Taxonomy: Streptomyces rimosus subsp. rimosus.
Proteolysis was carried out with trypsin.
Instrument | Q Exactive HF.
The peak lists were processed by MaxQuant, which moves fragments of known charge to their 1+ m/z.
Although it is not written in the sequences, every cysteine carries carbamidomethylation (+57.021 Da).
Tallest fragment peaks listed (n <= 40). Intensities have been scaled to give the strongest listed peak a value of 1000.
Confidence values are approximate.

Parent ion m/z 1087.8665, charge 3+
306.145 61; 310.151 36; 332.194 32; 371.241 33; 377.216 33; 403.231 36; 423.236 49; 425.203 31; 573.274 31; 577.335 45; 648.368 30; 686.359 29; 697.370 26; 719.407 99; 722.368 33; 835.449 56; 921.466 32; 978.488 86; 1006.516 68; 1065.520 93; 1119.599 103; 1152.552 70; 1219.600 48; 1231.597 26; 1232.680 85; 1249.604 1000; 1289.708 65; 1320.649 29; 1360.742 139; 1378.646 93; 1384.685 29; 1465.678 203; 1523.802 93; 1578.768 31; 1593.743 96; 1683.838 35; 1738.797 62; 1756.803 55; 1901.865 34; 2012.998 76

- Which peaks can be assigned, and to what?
  m/z 377.216: y3
m/z 577.335: y5
m/z 648.368: y6
m/z 719.407: y7
m/z 921.466: y9
m/z 978.488: y10
m/z 1065.520: y11
m/z 1152.552: y12
m/z 1249.604: y13
m/z 1378.646: y14
m/z 1465.678: y15
m/z 1578.768: y16
m/z 1738.797: y17
m/z 1901.865: y18
m/z 310.151: b3
m/z 423.236: b4
m/z 722.368: b7
m/z 835.449: b8
m/z 1006.516: b11
m/z 1119.599: b12
m/z 1232.680: b13
m/z 1289.708: b14
m/z 1360.742: b15
m/z 1523.802: b16
m/z 1683.838: b17
m/z 2012.998: b20
m/z 1231.597: y13-18

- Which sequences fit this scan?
  * ATHLPAMLGGGLLGAYCLSEPSSGSDAASLTTR [99%]